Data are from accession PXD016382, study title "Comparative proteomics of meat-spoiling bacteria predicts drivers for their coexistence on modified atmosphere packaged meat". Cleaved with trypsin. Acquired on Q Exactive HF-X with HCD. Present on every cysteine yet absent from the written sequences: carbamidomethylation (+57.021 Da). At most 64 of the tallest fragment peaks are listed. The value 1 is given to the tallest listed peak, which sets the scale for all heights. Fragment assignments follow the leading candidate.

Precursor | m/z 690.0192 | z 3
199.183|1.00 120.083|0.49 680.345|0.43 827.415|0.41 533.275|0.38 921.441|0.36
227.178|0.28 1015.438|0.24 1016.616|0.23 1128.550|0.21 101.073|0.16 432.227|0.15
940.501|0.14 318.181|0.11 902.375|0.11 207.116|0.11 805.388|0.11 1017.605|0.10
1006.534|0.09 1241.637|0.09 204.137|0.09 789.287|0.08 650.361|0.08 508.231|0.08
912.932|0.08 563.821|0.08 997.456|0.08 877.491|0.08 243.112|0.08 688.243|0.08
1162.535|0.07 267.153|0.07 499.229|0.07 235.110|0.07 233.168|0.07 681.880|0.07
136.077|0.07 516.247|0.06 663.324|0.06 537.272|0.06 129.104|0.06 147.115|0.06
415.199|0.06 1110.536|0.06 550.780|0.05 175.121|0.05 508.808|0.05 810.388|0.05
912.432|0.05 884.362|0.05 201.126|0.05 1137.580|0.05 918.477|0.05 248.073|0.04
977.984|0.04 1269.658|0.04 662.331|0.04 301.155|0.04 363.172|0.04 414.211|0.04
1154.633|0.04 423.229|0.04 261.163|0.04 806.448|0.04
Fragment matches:
147.115 → y1
204.137 → y2
318.181 → y3
432.227 → y4
533.275 → y5
680.345 → y6
827.415 → y7
414.211 → y7^2
940.501 → y8
1154.633 → y10
1269.658 → y11
921.441 → y16^2
977.984 → y17^2
227.178 → b2
662.331 → b6
508.231 → b9^2
1128.550 → b10
1241.637 → b11
129.104 → y1-H2O
301.155 → y3-NH3
415.199 → y4-NH3
516.247 → y5-NH3
663.324 → y6-NH3
810.388 → y7-NH3
912.432 → y16-H2O^2
912.932 → y16-NH3^2
997.456 → b9-H2O
499.229 → b9-H2O^2
1110.536 → b10-H2O
199.183 → a2
201.126 → int(IS)
233.168 → int(LF-CO)
248.073 → int(SC)
261.163 → int(LF)
363.172 → int(FTN)
120.083 → immonium F
Interpretation: LISCSTHDTLLFFTNNGK - almost certain
PTMs: only the fixed ones | Molecular formula: C91H142N24O29S | Share of listed intensity explained: 69% | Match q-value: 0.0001 | Organism: Carnobacterium maltaromaticum | Observed mass: 2067.036 Da
Looks chimeric with: GANMENILNFEK (2+), giving b3 243.112, y3 423.229, y4 537.272, y5 650.361, y7 877.491, y8 1006.534, y9 1137.580